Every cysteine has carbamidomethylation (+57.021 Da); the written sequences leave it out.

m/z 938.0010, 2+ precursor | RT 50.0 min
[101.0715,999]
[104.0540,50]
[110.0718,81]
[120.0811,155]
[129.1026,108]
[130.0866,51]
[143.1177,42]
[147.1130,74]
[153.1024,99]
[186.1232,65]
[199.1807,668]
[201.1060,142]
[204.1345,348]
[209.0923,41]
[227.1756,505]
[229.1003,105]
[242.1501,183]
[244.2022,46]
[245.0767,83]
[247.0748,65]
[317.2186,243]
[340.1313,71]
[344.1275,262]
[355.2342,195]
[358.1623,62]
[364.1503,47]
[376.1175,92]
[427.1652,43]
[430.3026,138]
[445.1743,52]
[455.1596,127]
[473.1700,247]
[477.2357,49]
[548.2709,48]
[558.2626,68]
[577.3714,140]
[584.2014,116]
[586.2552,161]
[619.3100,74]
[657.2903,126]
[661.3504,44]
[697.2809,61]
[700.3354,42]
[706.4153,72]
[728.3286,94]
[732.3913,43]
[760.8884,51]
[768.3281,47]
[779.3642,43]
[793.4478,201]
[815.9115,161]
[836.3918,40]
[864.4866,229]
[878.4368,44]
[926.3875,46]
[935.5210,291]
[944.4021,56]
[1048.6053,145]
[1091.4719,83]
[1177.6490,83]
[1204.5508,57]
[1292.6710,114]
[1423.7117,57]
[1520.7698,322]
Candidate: ILQPMDELAASEFLLGK
ID confidence: 99%
PTMs: none; Molecular formula: C85H139N19O26S; Calculated monoisotopic mass: 1873.9859 Da; Share of listed intensity explained: 82%; Cleavages seen: 15 of 16; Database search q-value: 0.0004; Precursor neutral mass: 1873.987 Da; Residues the ladder does not order: none
Fragment matches:
Imm-Q 101.0715
Imm-M 104.0540
Imm-F 120.0811
y1-H2O 129.1026
y1-NH3 130.0866
y1 147.1130
y2-H2O 186.1232
a2 199.1807
internal PM-CO 201.1060
y2 204.1345
b2 227.1756
internal PM 229.1003
internal LQ 242.1501
internal DE 245.0767
internal MD 247.0748
y3 317.2186
internal PMD 344.1275
b3 355.2342
internal DEL 358.1623
internal SEF 364.1503
internal MDE 376.1175
y4 430.3026
internal PMDE 473.1700
internal SEFL 477.2357
y5 577.3714
internal PMDEL 586.2552
internal PMDELA 657.2903
y6 706.4153
y14++ 760.8884
y7 793.4478
y15-H2O++ 815.9115
y8 864.4866
y9 935.5210
y10 1048.6053
y11 1177.6490
y12 1292.6710
y13 1423.7117
y14 1520.7698

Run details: Species sampled: Methylomonas sp. The study asks why a single-point mutation (L219M) in alanyl-tRNA synthetase raises lactate tolerance in the methanotroph Methylomonas sp. DH-1. Whole-cell proteomes of strains carrying wild-type AlaRS or AlaRS L219M were compared under normal growth and lactate stress. Sample details: strain: DH-1; material: cells; medium: nitrate mineral salts medium with 20% methane. Protease: trypsin. Mass spectrometer Q Exactive Plus, fragmentation HCD.